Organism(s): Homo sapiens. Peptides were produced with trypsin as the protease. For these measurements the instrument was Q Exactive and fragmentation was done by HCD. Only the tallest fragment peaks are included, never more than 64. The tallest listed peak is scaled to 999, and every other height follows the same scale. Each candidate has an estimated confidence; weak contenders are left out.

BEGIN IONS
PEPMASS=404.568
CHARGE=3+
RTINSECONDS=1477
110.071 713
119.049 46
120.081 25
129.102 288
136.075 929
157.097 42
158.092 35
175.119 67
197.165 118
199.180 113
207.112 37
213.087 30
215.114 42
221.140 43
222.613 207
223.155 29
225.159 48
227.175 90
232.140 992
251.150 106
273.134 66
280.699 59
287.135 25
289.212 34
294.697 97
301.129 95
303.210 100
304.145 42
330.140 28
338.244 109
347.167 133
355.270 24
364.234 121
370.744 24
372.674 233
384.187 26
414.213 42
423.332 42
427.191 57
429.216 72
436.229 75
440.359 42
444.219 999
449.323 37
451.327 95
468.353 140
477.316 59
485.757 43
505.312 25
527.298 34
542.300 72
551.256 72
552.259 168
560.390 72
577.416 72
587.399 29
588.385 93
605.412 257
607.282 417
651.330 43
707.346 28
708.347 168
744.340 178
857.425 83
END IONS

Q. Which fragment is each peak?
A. y1 (175.119), y2 (232.140), y3 (347.167), y4 (444.219), y4++ (222.613), y5 (607.282), y5++ (304.145), y6 (744.340), y6++ (372.674), y7 (857.425), y7++ (429.216), y8++ (485.757), y9++ (542.300), b3 (355.270), b4 (468.353), b5 (605.412), b5++ (303.210), y1-NH3 (158.092), y2-NH3 (215.114), y3-NH3 (330.140), y4-NH3 (427.191), b2-NH3 (225.159), b3-NH3 (338.244), b4-NH3 (451.327), b5-H2O (587.399), b5-NH3 (588.385), b5-NH3++ (294.697), a4 (440.359), a5 (577.416), int. LL-CO (199.180), int. PD (213.087), int. LH-CO (223.155), int. LL (227.175), int. LH (251.150), int. HY-CO (273.134), int. HY (301.129), int. LLH (364.234), int. LHY (414.213), int. LLLH (477.316), int. LLHY (527.298), H immonium (110.071), Y immonium (136.075)

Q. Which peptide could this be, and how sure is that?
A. KLLLHYPDGR
Confidence: 0.99